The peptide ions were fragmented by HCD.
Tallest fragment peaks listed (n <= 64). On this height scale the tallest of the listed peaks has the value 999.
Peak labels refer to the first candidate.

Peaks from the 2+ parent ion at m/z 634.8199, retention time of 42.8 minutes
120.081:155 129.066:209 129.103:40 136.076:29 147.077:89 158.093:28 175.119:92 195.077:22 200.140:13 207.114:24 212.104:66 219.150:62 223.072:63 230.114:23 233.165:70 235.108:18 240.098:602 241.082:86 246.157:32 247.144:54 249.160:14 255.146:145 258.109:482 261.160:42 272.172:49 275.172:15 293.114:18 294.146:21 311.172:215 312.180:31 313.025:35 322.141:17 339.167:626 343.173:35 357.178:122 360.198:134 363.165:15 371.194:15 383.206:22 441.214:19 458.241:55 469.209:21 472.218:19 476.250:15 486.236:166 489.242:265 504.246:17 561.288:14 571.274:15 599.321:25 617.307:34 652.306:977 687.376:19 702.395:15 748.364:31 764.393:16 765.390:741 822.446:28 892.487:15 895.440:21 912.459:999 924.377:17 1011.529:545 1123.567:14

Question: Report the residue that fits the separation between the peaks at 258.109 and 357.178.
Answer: Measured gap 99.069 versus residue mass 99.068: a match to valine (V).

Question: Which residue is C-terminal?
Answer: The residue is arginine (R).

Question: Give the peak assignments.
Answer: {"175.12": "y1", "246.16": "y2", "360.20": "y3", "489.24": "y4", "652.31": "y5", "765.39": "y6", "912.46": "y7", "1011.53": "y8", "258.11": "b2", "357.18": "b3", "504.25": "b4", "158.09": "y1-NH3", "343.17": "y3-NH3", "472.22": "y4-NH3", "748.36": "y6-NH3", "895.44": "y7-NH3", "561.29": "y9-H2O++", "240.10": "b2-H2O", "241.08": "b2-NH3", "339.17": "b3-H2O", "486.24": "b4-H2O", "599.32": "b5-H2O", "230.11": "a2", "476.25": "a4", "219.15": "int. VF-CO", "233.17": "int. FL-CO", "247.14": "int. VF", "261.16": "int. FL", "293.11": "int. YE", "120.08": "immonium F", "136.08": "immonium Y"}

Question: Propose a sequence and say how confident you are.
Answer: EQVFLYENAR [0.99]